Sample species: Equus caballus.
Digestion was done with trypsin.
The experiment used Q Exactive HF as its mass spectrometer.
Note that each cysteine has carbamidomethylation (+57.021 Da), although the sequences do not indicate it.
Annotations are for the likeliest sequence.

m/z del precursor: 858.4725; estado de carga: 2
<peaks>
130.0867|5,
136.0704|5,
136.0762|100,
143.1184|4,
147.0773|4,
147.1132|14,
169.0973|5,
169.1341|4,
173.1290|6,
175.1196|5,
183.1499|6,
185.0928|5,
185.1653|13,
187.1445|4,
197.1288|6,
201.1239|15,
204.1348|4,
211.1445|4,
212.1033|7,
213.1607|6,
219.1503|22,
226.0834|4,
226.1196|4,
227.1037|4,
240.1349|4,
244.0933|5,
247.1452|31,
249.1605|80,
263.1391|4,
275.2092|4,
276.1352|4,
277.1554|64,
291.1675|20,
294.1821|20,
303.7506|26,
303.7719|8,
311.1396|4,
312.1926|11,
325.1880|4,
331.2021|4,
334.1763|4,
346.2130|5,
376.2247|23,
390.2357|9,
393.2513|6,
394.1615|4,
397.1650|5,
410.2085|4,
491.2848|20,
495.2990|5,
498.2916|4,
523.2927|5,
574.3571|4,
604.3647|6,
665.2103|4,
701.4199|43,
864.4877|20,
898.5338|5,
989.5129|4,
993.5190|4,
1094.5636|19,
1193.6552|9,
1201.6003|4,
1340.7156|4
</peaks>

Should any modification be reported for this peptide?
No modifications to list.

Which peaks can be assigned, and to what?
130.0867 y1-17
136.0762 Imm-Y
147.1132 y1
173.1290 VT-28 internal
183.1499 PL-28 internal
185.1653 IV-28 internal
201.1239 VT internal
204.1348 y2
211.1445 PL internal
213.1607 IV internal
219.1503 VF-28 internal
247.1452 VF internal
249.1605 a2
277.1554 b2
291.1675 y3
294.1821 PLT-18 internal
312.1926 PLT internal
346.2130 VFV internal
376.2247 b3
390.2357 y4
394.1615 TEY internal
491.2848 y5
495.2990 a4
498.2916 PLTVS internal
523.2927 b4
604.3647 y6
701.4199 y7
864.4877 y8
993.5190 y9
1094.5636 y10
1193.6552 y11
1340.7156 y12

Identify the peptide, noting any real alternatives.
1. YIVFVTEYPLTVSGK (secure)

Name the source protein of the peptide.
Medium-chain acyl-CoA ligase ACSF2, mitochondrial (ACSF2, A0A3Q2KMW6), residues 609 to 623.

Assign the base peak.
m/z 136.0762 is labelled Imm-Y, which refers to the immonium ion of tyrosine.

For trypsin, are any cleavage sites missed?
No site was missed.